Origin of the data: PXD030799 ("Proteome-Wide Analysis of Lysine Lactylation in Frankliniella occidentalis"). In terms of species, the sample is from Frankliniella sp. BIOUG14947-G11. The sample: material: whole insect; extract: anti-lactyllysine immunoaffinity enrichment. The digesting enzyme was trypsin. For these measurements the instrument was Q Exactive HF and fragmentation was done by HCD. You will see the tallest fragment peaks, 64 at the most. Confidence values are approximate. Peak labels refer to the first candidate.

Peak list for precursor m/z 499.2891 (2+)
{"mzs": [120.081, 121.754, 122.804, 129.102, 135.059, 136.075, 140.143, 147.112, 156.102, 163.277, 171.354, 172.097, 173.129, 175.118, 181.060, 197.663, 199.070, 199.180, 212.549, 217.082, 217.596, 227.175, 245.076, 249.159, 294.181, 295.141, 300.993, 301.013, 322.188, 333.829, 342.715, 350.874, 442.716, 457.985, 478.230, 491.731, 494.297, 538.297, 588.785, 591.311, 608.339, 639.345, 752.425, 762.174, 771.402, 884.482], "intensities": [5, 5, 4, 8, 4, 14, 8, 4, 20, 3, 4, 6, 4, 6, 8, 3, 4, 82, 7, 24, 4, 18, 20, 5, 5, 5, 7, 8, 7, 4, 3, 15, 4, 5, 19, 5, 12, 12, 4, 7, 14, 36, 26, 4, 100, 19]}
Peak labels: y5 771.40; a2 199.18; int(YNK[Lactyl]) 478.23; y6 884.48; b2 227.18; immonium Y 136.08; y4 608.34; y3 494.30; y1-H2O 129.10; y4-NH3 591.31; y2 294.18; immonium F 120.08; y1 147.11
ID: IIYNK[Lactyl]FK
How sure: fairly confident
Could also be: n/a
Modifications: lactylation on K5 | Chemical formula: C49H76N10O12 | Monoisotopic mass: 996.5644 Da | Error: -0.8 ppm | Explained intensity: 52% | Backbone bonds with an ion: 6 of 6 | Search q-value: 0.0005 | From protein: ATP synthase subunit gamma (LOC113202851, A0A6J1RXL7) | Residues: 179-185 | Neutral mass: 996.564 Da